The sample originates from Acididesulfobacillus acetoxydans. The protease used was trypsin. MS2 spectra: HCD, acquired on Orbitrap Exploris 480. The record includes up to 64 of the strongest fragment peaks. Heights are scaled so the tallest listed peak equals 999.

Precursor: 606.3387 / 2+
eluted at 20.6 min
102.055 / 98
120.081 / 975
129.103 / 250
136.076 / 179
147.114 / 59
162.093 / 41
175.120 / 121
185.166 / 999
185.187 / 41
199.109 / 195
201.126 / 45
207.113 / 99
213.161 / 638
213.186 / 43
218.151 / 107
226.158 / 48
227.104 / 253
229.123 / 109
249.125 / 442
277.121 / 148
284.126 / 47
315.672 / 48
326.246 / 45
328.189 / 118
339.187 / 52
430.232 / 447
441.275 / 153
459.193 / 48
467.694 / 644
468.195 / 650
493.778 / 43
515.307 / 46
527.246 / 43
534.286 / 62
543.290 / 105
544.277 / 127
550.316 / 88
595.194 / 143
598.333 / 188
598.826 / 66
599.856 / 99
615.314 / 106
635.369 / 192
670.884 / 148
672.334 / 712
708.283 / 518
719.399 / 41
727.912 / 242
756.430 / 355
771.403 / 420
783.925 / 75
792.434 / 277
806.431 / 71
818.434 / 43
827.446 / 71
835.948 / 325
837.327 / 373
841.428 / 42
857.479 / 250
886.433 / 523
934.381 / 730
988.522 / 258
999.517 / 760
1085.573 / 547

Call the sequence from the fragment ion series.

The precursor appears at m/z 606.3387 with charge 2+; its neutral mass is 1210.663 Da.

With water plus a proton (19.018) as the starting point, the y ladder from the C-terminus reads:
y1 147.114: +128.096 = K
y2 218.151: +71.037 = A
y4 430.232: +212.081 = possibly D + P
y5 544.277: +114.045 = N
y6 615.314: +71.037 = A
y7 672.334: +57.020 = G
y8 771.403: +99.069 = V
y9 886.433: +115.030 = D
y10 999.517: +113.084 = L/I
Final y -> MH+: 212.15 = possibly L/I + V

For the b series, read from the N-terminus and start from a proton (1.007):
b2 213.161: +212.154 = possibly L/I + V
b3 326.246: +113.085 = L/I
b4 441.275: +115.029 = D

These singly charged ions give only part of the sequence: <gap 212.154>LDVGAN<gap 212.081>AK. Leu and Ile weigh the same, so both are written L.

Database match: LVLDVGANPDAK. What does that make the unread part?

212.154: LV, 212.152 by calculation
212.081: PD, 212.080 by calculation
Peptide mass: 1210.656 Da (calculated).

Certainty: confident, 99%
Ions assigned:
129.103,y1-H2O
147.114,y1
185.166,a2
201.126,y2-NH3
213.161,b2
218.151,y2
284.126,internal PDA
326.246,b3
328.189,internal VLD
430.232,y4
441.275,b4
527.246,y5-NH3
544.277,y5
615.314,y6
672.334,y7
771.403,y8
886.433,y9
999.517,y10
Another precursor seems to contribute: KPMTPEELLR (2+, m/z 607.34): y1 175.120, b2 226.158, y6 756.430, y7 857.479, y8 988.522, y9 1085.573